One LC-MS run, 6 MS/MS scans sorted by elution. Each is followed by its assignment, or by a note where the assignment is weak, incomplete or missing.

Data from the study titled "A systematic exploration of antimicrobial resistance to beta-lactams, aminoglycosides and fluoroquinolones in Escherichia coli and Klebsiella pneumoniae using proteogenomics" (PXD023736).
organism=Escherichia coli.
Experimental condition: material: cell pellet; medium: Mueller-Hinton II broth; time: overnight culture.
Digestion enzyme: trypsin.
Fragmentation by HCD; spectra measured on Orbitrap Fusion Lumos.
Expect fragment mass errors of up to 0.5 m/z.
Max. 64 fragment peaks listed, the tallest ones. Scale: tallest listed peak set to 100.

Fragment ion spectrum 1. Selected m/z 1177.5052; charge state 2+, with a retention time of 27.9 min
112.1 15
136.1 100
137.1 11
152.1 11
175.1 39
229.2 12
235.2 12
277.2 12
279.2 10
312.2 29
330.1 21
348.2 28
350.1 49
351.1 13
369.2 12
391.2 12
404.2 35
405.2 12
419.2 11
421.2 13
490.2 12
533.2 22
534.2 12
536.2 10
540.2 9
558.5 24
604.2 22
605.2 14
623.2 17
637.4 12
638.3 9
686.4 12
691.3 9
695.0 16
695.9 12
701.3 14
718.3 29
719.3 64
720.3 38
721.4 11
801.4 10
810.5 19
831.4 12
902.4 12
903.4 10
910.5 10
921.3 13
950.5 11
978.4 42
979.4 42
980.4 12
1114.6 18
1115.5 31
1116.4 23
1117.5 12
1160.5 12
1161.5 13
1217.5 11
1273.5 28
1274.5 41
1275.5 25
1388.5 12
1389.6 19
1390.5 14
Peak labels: 175.1 -> y1 +R | 404.2 -> y4 +SAA | 533.2 -> y5 +E | 719.3 -> y7 +SV | 921.3 -> y9 +SD | 978.4 -> y10 +G | 1115.5 -> y11 +H | 558.5 -> y11^2 | 1273.5 -> y13 +GT | 637.4 -> y13^2 | 1388.5 -> y14 +N[Deamidated] | 695.0 -> y14^2 | 350.1 -> b3 +ADY | 421.2 -> b4 +A | 536.2 -> b5 +D | 623.2 -> b6 +S | 229.2 -> y2-17 | 718.3 -> b7-18 | 136.1 -> imm. Y | 351.1 -> b3 13C | 405.2 -> y4 13C | 720.3 -> y7 13C | 1116.4 -> y11 13C
Assignment: ADYADSLTEN[Deamidated]GTHGSDSVESAAR
Chance of being right: 0.90
Could also be: none in contention

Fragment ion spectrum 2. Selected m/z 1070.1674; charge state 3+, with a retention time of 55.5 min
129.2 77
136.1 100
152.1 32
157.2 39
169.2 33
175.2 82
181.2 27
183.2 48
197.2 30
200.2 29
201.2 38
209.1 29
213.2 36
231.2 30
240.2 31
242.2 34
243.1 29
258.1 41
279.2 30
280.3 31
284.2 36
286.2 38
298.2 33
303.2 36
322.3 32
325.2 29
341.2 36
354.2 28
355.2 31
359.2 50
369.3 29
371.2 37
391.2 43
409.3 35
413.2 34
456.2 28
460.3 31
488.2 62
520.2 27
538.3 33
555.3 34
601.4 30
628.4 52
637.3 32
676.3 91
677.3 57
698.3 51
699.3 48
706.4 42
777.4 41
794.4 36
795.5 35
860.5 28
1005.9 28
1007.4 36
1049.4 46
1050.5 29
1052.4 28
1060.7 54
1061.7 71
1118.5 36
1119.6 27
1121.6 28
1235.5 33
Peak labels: 175.2 -> y1 +R | 303.2 -> y2 +Q | 354.2 -> y6^2 | 1121.6 -> y10 | 325.2 -> b4 | 706.4 -> b17^2 | 157.2 -> y1-18 | 200.2 -> a3
Assignment: LGGPAMNIGLGGGAASSMASGQSDADLDFASVQR
Chance of being right: 0.40
Could also be: QPVTEQEIASYYEQNKNNFM[Oxidation]TPEQFR picked at isotope +1 (0.20)

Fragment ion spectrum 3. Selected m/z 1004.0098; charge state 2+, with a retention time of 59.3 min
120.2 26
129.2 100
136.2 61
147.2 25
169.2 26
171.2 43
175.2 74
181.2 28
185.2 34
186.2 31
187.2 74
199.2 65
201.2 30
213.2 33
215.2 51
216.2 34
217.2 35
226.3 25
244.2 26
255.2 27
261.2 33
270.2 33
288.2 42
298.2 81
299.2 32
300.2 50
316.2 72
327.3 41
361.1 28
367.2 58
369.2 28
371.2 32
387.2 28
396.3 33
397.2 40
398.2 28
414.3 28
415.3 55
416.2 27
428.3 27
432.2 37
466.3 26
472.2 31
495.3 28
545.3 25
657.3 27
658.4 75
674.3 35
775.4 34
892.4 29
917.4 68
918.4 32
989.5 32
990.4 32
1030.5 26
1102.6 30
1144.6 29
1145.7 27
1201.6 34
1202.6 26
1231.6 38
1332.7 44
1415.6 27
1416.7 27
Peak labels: 175.2 -> y1 +R | 432.2 -> y3 +QE | 545.3 -> y4 +I | 658.4 -> y5 +L | 917.4 -> y8 +GSD | 1030.5 -> y9 +L | 1144.6 -> y10 +N | 1231.6 -> y11 +S | 1332.7 -> y12 +T | 217.2 -> b2 +N[Deamidated]T | 316.2 -> b3 +V | 415.3 -> b4 +V | 414.3 -> y3-18 | 199.2 -> b2-18 | 298.2 -> b3-18 | 397.2 -> b4-18 | 657.3 -> b6-18 | 288.2 -> a3 | 387.2 -> a4 | 918.4 -> y8 13C
Assignment: N[Deamidated]TVVIM[Oxidation]TSNLGSDLIQER
Chance of being right: 0.90
Could also be: none in contention

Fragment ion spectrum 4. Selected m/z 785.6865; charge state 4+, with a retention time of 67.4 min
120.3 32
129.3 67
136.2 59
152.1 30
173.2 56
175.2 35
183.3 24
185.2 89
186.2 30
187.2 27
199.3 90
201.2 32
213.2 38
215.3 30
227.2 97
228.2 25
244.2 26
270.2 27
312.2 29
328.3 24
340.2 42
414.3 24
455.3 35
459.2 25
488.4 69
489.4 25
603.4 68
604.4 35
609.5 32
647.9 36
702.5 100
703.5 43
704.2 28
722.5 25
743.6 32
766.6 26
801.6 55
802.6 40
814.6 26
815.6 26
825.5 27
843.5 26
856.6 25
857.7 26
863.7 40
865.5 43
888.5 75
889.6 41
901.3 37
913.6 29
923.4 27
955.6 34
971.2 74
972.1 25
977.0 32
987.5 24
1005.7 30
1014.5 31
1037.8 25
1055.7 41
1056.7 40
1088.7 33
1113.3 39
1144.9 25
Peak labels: 175.2 -> y1 +R | 488.4 -> y4 +LTV | 603.4 -> y5 +D | 702.5 -> y6 +V | 801.6 -> y7 +V | 888.5 -> y8 +S | 987.5 -> y9 +V | 1037.8 -> y19^2 | 1144.9 -> y21^2 +LT | 825.5 -> y23^3 +GK | 901.3 -> y25^3 +LN[Deamidated] | 1014.5 -> y28^3 +LPE | 213.2 -> b2 +VL | 185.2 -> a2 | 863.7 -> y24^3 or b16-18^2 | 120.3 -> imm. F | 489.4 -> y4 13C | 604.4 -> y5 13C | 703.5 -> y6 13C | 889.6 -> y8 13C
Assignment: VLPELN[Deamidated]GKLTGM[Oxidation]AFRVPTPNVSVVDLTVR
Chance of being right: 0.40
Could also be: VLPELNGKLTGM[Oxidation]AFRVPTPN[Deamidated]VSVVDLTVR (0.35); VLPELNGKLTGM[Oxidation]AFRVPTPNVSVVDLTVR picked at isotope +1 (0.10)

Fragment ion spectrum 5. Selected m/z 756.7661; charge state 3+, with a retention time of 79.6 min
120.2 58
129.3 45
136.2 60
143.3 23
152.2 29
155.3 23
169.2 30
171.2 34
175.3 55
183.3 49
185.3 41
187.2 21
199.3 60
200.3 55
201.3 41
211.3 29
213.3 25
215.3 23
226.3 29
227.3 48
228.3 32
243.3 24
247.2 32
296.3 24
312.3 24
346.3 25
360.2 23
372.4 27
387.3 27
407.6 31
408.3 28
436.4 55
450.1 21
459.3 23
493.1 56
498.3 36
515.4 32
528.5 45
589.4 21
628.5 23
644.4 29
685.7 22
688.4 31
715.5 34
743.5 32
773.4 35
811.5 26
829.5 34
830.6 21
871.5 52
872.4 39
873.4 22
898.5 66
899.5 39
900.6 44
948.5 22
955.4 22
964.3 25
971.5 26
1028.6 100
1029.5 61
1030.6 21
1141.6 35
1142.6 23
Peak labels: 175.3 -> y1 +R | 387.3 -> y3 +IV | 515.4 -> y5 +GA | 628.5 -> y6 +L | 715.5 -> y7 +S | 829.5 -> y8 +N | 900.6 -> y9 +A | 971.5 -> y10 +A | 1028.6 -> y11 +G | 1141.6 -> y12 +I | 247.2 -> b2 +VM[Oxidation] | 346.3 -> b3 +V | 459.3 -> b4 +I | 644.4 -> b7 +GAG | 743.5 -> b8 +V | 372.4 -> b8^2 | 871.5 -> b10 +AG | 528.5 -> b12^2 +LA | 811.5 -> y8-18 or b19-18^2 | 830.6 -> y8 13C | 1029.5 -> y11 13C | 1142.6 -> y12 13C
Assignment: VM[Oxidation]VIGAGVAGLAAIGAANSLGAIVR picked at isotope +1
Chance of being right: 0.85
Could also be: none in contention

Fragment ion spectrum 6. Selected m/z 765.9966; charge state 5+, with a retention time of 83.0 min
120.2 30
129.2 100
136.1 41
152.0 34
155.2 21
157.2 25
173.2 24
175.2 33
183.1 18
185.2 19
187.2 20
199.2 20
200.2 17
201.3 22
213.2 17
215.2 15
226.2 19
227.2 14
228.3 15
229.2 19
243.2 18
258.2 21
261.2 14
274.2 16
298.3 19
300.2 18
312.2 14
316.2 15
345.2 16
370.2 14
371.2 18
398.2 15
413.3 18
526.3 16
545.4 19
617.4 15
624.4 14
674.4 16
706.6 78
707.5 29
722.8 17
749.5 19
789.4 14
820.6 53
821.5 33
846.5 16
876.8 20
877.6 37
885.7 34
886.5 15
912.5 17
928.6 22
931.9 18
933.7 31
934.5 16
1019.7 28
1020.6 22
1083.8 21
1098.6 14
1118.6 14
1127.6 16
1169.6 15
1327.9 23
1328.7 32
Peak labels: 175.2 -> y1 +R | 545.4 -> y4 +TIR | 706.6 -> y12^2 | 820.6 -> y14^2 +ID | 933.7 -> y16^2 +II | 1019.7 -> y18^2 +GD | 1083.8 -> y19^2 +K | 1327.9 -> y23^2 | 1118.6 -> y30^3 | 129.2 -> b2 +AG | 526.3 -> b7-18 | 885.7 -> y23^3 or b18-18^2 | 120.2 -> imm. F | 136.1 -> imm. Y
Assignment: AGAGTDAAIDSLKPYLDKGDIIIDGGNTFFQDTIRR picked at isotope +1
Chance of being right: 0.90
Could also be: none in contention